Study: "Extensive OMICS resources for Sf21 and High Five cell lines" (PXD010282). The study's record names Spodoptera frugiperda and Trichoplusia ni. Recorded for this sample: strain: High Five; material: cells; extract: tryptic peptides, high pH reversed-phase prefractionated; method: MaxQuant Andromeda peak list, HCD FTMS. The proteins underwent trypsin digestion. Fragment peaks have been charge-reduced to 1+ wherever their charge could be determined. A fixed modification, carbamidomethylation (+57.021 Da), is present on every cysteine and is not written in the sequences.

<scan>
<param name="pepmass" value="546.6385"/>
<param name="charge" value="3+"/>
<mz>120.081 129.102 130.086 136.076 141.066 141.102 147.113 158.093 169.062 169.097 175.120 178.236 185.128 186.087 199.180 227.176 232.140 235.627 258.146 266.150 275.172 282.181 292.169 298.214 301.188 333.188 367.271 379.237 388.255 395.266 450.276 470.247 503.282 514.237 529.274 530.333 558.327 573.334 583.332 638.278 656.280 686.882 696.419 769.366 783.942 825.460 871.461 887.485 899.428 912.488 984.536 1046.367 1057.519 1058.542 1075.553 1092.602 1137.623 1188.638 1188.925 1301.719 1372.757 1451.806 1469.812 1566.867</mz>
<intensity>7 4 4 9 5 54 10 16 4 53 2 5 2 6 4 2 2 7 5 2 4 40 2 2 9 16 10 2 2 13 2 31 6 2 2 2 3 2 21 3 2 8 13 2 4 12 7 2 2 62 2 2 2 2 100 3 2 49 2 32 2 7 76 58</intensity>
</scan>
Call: APPALLYSELLHTGR - 99%
Monoisotopic mass: 1636.8937 Da
Bond coverage: 14 of 14
From protein: RNA helicase (LOC113501367, A0A7E5WDN9)
Location: 672-686
What each peak is:
  175.120 y1
  232.140 y2
  333.188 y3
  470.247 y4
  235.627 y4²⁺
  583.332 y5
  292.169 y5²⁺
  696.419 y6
  825.460 y7
  912.488 y8
  1075.553 y9
  1188.638 y10
  1301.719 y11
  1372.757 y12
  686.882 y12²⁺
  1469.812 y13
  1566.867 y14
  783.942 y14²⁺
  169.097 b2
  266.150 b3
  450.276 b5
  158.093 y1-NH3
  529.274 y9-H2O²⁺
  1451.806 y13-H2O
  141.102 a2
  185.128 int(AL)
  199.180 int(LL-CO)
  227.176 int(LL)
  282.181 int(PAL)
  298.214 int(ALL)
  379.237 int(PPAL)
  395.266 int(PALL)
  558.327 int(PALLY)
  136.076 immonium Y